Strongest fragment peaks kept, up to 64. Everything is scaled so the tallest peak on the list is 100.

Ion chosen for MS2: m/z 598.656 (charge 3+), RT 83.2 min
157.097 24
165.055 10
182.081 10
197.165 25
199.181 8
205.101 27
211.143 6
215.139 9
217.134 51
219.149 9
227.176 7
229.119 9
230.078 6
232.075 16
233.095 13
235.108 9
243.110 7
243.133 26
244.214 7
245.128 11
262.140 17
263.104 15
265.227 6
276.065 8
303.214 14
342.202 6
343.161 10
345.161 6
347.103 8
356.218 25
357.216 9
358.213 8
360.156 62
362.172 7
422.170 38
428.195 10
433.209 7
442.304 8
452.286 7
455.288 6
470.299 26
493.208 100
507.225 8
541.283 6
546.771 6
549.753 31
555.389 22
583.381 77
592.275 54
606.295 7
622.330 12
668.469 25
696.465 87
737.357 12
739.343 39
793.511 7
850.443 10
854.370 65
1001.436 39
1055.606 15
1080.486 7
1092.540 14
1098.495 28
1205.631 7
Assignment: KVEILLPFDFVAC(cam)DK [99%]
Elemental formula: C84H132N18O23S
Calculated monoisotopic mass: 1792.9433 Da
Explained intensity: 80%
Cleavages seen: 11 of 14
Protein: Phosphoglycerate kinase (EHI_188180, C4M192)
Precursor neutral mass: 1792.946 Da
Fragment annotation:
493.208 y4
696.465 b6
583.381 b5
854.370 y7
360.156 internal PFD
592.275 y5
217.134 internal PF-CO
1001.436 y8
739.343 y6
422.170 y3
549.753 y9^2+
1098.495 y9
243.133 internal EI
470.299 b4
668.469 a6
356.218 internal EIL
555.389 a5
262.140 y2
232.075 internal AC(cam)
263.104 internal FD
1055.606 b9
245.128 internal PF
235.108 internal FD-CO
215.139 internal EI-CO
229.119 internal VE
357.216 b3
347.103 internal AC(cam)D
442.304 a4
507.225 internal PFDF
199.181 internal IL-CO
358.213 internal LPF
276.065 internal C(cam)D
1080.486 y9-H2O
433.209 internal DFVA
362.172 internal DFV
452.286 b4-H2O
606.295 y10^2+
227.176 internal IL
793.511 b7
342.202 internal VEI
211.143 b2-NH3
455.288 internal VEIL

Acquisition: This one is from Entamoeba histolytica HM-1:IMSS. Conditions of this sample: strain: HM-1:IMSS; material: trophozoites; genotype: empty vector (pEhEx-HA mock); treatment: DSP crosslinking; medium: BIS medium; extract: anti-HA co-immunoprecipitation eluate. Proteins were proteolysed with trypsin. Data were collected on Orbitrap Fusion Lumos.